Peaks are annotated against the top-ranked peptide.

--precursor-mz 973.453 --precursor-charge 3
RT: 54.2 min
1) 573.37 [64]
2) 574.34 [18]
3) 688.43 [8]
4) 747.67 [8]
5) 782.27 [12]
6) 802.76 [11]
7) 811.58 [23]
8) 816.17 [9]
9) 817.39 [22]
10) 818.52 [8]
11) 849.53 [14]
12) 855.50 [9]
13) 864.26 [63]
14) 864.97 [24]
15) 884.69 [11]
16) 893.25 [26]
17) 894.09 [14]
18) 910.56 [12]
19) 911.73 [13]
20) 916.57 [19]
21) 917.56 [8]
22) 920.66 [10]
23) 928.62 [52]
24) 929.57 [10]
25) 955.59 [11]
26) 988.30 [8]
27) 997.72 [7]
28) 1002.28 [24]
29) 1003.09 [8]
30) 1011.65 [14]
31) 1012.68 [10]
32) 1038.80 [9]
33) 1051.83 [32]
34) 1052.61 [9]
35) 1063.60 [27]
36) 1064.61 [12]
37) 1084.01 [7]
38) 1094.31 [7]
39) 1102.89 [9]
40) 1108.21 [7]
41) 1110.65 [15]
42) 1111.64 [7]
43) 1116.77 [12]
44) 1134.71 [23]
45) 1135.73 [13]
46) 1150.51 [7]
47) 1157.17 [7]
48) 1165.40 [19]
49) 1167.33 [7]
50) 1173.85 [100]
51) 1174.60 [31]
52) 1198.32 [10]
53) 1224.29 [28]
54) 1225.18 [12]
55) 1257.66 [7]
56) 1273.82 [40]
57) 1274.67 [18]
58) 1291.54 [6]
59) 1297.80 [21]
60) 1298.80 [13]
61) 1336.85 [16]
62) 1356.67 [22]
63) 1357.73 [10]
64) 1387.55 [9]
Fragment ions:
mz,ion
573.37,y(5)
574.34,y(5) M+1
688.43,y(6)
747.67,b(11)^2+
782.27,y(13)^2+
811.58,b(12)^2+
817.39,y(7)
818.52,y(7) M+1
893.25,b(13)^2+
916.57,y(8)
917.56,y(8) M+1
928.62,b(14)^2+
1002.28,b(15)^2+
1051.83,b(16)^2+
1063.60,y(9)
1064.61,y(9) M+1
1102.89,y(18)^2+
1110.65,b(8)
1111.64,b(8) M+1
1134.71,y(10)
1135.73,y(10) M+1
1167.33,y(19)^2+
1173.85,b(18)^2+
1224.29,y(20)^2+
1257.66,b(9)
1273.82,y(21)^2+
1297.80,y(11)
1298.80,y(11) M+1
1356.67,b(10)
1357.73,b(10) M+1
Sequence: WWVNEEHEFVHQYAFVEDPEVTK (0.99)
Modified residues: none; Chemical formula: C137H184N32O40; Calculated monoisotopic mass: 2917.3348 Da; Protein's organism: Trypanosoma brucei; Neutral mass: 2917.337 Da

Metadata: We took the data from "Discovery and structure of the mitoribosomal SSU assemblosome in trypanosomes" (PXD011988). Origin (species): Trypanosoma brucei brucei TREU927. Recorded for this sample: strain: TREU927; material: affinity-purified mitoribosomal small subunit assembly intermediate. The protease used was trypsin. Acquired on LTQ Orbitrap Elite. Fragment tolerance: 0.5 m/z.